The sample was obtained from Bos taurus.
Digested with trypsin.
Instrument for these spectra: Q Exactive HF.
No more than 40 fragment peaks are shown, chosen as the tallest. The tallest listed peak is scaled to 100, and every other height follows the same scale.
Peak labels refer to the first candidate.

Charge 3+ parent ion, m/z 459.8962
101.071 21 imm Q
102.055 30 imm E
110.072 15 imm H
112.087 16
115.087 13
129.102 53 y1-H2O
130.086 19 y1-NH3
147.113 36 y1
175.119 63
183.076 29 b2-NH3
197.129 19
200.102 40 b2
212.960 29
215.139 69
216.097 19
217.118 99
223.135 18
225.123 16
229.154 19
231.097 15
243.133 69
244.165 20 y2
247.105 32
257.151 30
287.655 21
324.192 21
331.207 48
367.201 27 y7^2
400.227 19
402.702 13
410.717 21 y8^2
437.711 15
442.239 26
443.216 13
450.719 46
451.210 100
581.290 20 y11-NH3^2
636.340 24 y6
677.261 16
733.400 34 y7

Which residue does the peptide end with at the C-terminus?
It is lysine (K).

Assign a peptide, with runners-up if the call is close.
* AQQTESPPHASPK	99%

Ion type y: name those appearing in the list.
y1, y2, y6, y7 and y8.

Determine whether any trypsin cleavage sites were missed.
No, none.

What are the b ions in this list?
b2.

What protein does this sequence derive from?
Argininosuccinate lyase (ASL, Q3SZJ0), residues 461 to 473.